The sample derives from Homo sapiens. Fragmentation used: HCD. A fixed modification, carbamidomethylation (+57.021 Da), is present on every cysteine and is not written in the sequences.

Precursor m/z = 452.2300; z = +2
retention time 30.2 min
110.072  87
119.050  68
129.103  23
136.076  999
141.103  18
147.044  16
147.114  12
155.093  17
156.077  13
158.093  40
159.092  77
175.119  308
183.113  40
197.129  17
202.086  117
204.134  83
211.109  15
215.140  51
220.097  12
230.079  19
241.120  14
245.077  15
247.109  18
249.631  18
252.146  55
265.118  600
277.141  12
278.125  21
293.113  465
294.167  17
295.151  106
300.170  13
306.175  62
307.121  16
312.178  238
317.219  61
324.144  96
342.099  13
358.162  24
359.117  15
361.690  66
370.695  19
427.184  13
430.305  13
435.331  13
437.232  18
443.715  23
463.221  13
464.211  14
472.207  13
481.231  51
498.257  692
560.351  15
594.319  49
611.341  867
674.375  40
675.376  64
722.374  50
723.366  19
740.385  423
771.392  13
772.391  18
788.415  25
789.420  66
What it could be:
  YEIWHR (90%)
PTMs: none
Error: +6.1 ppm
Bonds covered: 5 of 5
Taxon: Homo sapiens
Observed mass: 902.445 Da
Stretches of unproven order: none
Fragment matches:
* 136.076 = immonium Y
* 611.341 = y4
* 498.257 = y3
* 265.118 = a2
* 293.113 = b2
* 740.385 = y5
* 175.119 = y1
* 312.178 = y2
* 295.151 = y2-NH3
* 324.144 = internal WH
* 110.072 = immonium H
* 159.092 = immonium W
* 361.690 = y5-H2O++
* 306.175 = y4++
* 481.231 = y3-NH3
* 722.374 = y5-H2O
* 594.319 = y4-NH3
* 158.093 = y1-NH3
* 443.715 = p-NH3++
* 370.695 = y5++
* 437.232 = internal IWH
* 294.167 = y2-H2O
* 300.170 = internal IW